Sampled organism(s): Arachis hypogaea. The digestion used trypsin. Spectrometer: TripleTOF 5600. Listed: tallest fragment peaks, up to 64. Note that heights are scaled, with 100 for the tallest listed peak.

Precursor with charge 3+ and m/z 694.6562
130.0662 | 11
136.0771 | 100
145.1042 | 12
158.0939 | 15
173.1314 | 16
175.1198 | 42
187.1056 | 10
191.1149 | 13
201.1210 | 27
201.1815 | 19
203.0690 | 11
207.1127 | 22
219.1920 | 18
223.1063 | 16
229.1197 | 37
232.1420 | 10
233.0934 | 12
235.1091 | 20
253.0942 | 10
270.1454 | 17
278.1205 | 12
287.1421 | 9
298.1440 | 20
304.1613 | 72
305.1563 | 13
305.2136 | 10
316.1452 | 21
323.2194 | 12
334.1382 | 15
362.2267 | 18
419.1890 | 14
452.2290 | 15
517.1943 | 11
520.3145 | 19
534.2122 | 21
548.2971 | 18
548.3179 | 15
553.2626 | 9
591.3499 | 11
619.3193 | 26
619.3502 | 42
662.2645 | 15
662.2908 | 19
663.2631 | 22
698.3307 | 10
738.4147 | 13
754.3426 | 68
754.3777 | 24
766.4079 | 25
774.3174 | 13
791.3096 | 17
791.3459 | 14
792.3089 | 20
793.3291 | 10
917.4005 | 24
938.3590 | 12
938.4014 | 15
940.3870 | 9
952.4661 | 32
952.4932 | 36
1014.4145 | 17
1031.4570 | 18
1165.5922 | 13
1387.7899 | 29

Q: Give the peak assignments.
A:
175.1198: y(1)
232.1420: y(2)
452.2290: y(4)
553.2626: y(5)
754.3426: y(8)
917.4005: y(9)
1031.4570: y(10)
548.3179: b(2)
619.3502: b(3)
766.4079: b(4)
952.4932: b(6)
1165.5922: b(8)
158.0939: y(1)-NH3
1014.4145: y(10)-NH3
520.3145: a(2)
591.3499: a(3)
334.1382: int. FAD
136.0771: Imm-Y
305.2136: whole tag

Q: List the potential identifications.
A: [iTRAQ8plex]-GWAFADVNYGGSTGYGR
How sure: 0.99

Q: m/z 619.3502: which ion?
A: m/z 619.3502 is due to b(3), that is, the first 3 residues (GWA), charge 1+.